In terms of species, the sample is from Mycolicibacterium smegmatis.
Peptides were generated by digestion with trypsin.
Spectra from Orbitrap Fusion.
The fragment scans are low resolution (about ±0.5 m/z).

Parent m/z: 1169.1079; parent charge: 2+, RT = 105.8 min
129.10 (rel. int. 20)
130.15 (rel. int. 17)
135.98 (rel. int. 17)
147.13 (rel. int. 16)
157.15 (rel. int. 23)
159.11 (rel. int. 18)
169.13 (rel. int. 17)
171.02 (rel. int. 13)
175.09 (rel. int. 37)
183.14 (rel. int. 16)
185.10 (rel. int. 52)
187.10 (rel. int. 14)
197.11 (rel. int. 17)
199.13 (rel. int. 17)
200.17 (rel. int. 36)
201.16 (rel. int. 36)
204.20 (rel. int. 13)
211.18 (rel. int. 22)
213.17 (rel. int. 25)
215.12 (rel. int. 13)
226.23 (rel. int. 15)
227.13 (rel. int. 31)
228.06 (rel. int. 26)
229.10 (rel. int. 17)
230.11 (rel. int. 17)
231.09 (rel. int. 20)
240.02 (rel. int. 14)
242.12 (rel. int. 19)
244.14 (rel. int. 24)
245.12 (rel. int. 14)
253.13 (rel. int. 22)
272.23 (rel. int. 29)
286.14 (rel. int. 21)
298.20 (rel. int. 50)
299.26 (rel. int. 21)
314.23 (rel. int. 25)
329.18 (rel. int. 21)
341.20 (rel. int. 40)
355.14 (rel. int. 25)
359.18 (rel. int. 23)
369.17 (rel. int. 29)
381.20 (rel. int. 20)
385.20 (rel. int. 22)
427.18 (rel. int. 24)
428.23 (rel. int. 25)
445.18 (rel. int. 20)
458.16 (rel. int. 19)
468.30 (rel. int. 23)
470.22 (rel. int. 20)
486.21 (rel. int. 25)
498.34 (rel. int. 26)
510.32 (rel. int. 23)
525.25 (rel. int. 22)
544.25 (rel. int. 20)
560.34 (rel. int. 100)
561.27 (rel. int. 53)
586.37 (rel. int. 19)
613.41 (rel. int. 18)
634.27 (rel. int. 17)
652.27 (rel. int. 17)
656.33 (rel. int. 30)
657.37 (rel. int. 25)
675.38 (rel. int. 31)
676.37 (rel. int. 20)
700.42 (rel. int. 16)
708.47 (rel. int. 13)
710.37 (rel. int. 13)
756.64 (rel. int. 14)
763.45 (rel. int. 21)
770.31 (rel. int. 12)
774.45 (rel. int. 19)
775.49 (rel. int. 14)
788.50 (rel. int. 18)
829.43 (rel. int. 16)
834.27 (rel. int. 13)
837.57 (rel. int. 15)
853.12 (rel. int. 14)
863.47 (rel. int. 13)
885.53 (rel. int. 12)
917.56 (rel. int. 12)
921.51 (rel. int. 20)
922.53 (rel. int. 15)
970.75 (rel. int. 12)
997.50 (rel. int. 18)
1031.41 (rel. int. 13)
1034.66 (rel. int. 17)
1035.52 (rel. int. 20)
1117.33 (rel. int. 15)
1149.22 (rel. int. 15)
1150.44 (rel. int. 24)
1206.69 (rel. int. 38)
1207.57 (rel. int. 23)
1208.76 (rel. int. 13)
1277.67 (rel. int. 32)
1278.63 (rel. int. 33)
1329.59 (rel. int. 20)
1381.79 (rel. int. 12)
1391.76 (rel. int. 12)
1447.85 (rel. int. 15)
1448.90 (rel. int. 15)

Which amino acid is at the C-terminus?
Residue: arginine (R).

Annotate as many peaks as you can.
175.09 is y(1), 560.34 is y(6), 675.38 is y(7), 774.45 is y(8), 921.51 is y(9), 1034.66 is y(10), 1206.69 is y(12), 1277.67 is y(13), 1447.85 is y(15), 185.10 is b(2), 298.20 is b(3), 369.17 is b(4), 498.34 is b(5), 656.33 is b(7), 244.14 is y(2)-18, 341.20 is a(4), 470.22 is a(5), 157.15 is a(2) or y(1)-18, 135.98 is imm. Y, 922.53 is y(9) isotope, 1207.57 is y(12) isotope, 1448.90 is y(15) isotope

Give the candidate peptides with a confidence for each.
{"ALIAETGAYGLAGDLFVDGALGSR": "99%"}